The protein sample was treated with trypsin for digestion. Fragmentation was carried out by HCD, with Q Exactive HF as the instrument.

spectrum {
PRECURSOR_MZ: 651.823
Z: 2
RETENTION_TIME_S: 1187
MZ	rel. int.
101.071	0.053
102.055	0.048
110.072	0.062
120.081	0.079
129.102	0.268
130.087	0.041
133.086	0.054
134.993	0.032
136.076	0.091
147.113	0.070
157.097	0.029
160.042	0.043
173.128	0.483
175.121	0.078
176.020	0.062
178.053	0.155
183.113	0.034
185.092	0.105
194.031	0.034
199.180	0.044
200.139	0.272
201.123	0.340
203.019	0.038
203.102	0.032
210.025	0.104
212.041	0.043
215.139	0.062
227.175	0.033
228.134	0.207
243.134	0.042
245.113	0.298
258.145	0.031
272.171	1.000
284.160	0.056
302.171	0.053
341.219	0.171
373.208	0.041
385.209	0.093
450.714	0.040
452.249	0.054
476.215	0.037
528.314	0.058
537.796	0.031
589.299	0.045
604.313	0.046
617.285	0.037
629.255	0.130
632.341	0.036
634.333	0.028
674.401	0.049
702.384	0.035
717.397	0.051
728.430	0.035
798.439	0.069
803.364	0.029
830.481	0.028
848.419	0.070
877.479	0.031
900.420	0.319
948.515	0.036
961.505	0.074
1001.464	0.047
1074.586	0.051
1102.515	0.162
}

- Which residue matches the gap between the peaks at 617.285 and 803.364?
  The spacing comes out at 186.079. That corresponds to tryptophan (W), residue mass 186.079.

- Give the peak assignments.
  102.055 imm(E), 173.128 a2, 175.121 y1, 183.113 b2-H2O, 185.092 internal-TT-H2O, 201.123 b2, 203.102 internal-TT, 272.171 y2, 284.160 b3-H2O, 302.171 b3, 385.209 b4-H2O, 450.714 y7++, 617.285 y5, 629.255 internal-PWTED, 803.364 y6, 900.420 y7, 1001.464 y8, 1102.515 y9

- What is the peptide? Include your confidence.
  TVTTPWTEDPR
P(correct): 99%

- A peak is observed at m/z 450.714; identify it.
  mz=450.714; ion=y7++; description=the last 7 residues (PWTEDPR), charge 2+